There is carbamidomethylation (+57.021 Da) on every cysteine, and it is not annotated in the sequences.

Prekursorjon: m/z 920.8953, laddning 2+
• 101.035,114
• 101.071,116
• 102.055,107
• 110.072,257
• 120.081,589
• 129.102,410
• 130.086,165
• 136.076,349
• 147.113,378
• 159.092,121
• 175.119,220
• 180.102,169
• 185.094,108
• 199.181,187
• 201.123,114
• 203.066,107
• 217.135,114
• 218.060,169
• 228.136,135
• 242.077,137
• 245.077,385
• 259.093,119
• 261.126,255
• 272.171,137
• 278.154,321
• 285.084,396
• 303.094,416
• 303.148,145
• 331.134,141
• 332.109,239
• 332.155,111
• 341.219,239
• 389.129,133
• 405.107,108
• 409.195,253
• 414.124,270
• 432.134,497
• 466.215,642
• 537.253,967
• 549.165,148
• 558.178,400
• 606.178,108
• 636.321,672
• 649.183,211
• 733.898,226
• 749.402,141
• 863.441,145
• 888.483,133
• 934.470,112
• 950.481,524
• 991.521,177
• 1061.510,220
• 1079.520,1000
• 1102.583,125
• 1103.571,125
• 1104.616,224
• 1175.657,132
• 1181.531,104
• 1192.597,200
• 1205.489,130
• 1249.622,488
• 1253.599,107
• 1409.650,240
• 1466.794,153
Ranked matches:
1. (carb)-GSDECGIESNIVAGMMK, probability 85%
Molecular formula: C72H121N21O29S3
Calculated monoisotopic mass: 1839.7801 Da
Precursor mass error: -2.2 ppm
Intensity explained: 66%
Backbone bonds with an ion: 15 of 16
Neutral mass: 1839.776 Da
Stretches of unproven order: S2-D3
Marked peaks:
  1079.52 y10
  537.25 y5
  636.32 y6
  466.22 y4
  950.48 y9
  432.13 b4
  1249.62 y12
  303.09 b3
  129.10 y1-18
  285.08 b3-18
  245.08 internal DE
  147.11 y1
  278.15 y2
  414.12 b4-18
  261.13 y2-17
  409.20 y3
  1409.65 y13
  341.22 internal IVAG
  332.11 internal SDE
  1061.51 y10-18
  649.18 b6
  1192.60 y11
  218.06 internal CG
  130.09 y1-17
  863.44 y8
  749.40 y7
  228.14 internal NI
  1205.49 b11
  101.04 b1
  405.11 internal DEC
  102.06 imm E
  203.07 internal SD

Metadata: Sample species: Dreissena rostriformis bugensis. Experimental condition: material: digestive gland. Proteins were digested with trypsin. MS instrument: Q Exactive HF-X.